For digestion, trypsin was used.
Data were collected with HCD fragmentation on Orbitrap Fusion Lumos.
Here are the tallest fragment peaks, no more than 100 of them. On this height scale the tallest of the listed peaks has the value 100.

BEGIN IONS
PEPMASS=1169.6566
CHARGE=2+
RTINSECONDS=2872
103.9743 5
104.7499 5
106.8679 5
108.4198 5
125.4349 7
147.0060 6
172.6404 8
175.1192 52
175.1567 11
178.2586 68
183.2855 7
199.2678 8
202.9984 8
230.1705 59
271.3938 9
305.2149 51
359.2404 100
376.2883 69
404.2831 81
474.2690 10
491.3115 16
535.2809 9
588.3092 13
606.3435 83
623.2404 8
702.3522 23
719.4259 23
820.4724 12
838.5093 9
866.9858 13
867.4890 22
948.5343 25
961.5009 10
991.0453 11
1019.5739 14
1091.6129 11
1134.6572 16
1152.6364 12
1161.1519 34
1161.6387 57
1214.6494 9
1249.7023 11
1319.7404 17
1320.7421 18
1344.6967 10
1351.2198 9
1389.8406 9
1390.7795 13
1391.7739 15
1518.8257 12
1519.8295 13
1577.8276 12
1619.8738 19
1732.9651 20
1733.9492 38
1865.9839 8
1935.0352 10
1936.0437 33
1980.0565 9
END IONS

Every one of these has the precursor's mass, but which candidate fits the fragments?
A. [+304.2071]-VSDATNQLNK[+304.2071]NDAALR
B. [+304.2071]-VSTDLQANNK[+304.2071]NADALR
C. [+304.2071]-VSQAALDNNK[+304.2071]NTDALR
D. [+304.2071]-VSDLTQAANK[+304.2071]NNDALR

Answer: D ([+304.2071]-VSDLTQAANK[+304.2071]NNDALR). b and y ions matched: 9 for A, 13 for B, 8 for C and 21 for D.

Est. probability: 0.99
Labelled peaks: [(175.1192, "y1 +R"), (359.2404, "y3 +AL"), (474.2690, "y4 +D"), (588.3092, "y5 +N"), (702.3522, "y6 +N"), (1134.6572, "y7 +K[+304.2071]"), (1319.7404, "y9 +AN"), (1390.7795, "y10 +A"), (1518.8257, "y11 +Q"), (1619.8738, "y12 +T"), (1732.9651, "y13 +L"), (866.9858, "y13++"), (1935.0352, "y15 +SD"), (404.2831, "b1 +[+304.2071]-V"), (491.3115, "b2 +S"), (606.3435, "b3 +D"), (719.4259, "b4 +L"), (820.4724, "b5 +T"), (948.5343, "b6 +Q"), (1019.5739, "b7 +A"), (1980.0565, "b13"), (1733.9492, "b11-NH3"), (867.4890, "b11-NH3++"), (376.2883, "a1"), (1161.1519, "parent-NH3++"), (305.2149, "whole tag"), (1320.7421, "y9 isotope"), (1391.7739, "y10 isotope"), (1519.8295, "y11 isotope")]